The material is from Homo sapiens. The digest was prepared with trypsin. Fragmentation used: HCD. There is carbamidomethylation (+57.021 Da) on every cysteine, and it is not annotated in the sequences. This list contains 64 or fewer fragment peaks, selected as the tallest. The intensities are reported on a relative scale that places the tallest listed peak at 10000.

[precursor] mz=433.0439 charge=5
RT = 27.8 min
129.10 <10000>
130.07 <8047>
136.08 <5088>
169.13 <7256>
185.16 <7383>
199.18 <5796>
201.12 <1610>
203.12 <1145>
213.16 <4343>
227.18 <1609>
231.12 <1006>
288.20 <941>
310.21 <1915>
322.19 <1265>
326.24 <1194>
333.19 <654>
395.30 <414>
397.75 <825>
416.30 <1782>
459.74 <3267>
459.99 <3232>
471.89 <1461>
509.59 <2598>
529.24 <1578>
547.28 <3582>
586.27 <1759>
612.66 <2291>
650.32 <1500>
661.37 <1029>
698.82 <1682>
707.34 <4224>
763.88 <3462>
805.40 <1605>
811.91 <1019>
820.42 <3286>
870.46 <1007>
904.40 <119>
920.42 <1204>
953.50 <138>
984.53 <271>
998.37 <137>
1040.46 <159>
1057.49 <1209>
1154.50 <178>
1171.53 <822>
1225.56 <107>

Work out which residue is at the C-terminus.
Arginine (R)

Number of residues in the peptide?
Its length is 18 residues.

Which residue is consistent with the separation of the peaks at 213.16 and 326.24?
The gap amounts to 113.08; the matching residue is leucine or isoleucine (L/I) at residue mass 113.08.

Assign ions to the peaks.
288.20 y2, 416.30 y3, 805.40 y6, 920.42 y7, 1057.49 y8, 529.24 y8++, 1171.53 y9, 586.27 y9++, 650.32 y10++, 707.34 y11++, 471.89 y11+++, 763.88 y12++, 509.59 y12+++, 820.42 y13++, 547.28 y13+++, 612.66 y15+++, 213.16 b2, 326.24 b3, 1040.46 y8-NH3, 1154.50 y9-NH3, 698.82 y11-NH3++, 811.91 y13-NH3++, 185.16 a2, 199.18 LL-CO internal, 227.18 LL internal, 310.21 LPV internal

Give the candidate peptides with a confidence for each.
1. VLLPVLLNKNHDNCDKIR	99%

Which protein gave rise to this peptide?
Syntaxin-binding protein 3 (STXBP3, O00186), residues 389 to 406.

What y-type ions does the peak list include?
y2, y3, y6, y7, y8, y9, y10, y11, y12, y13 and y15.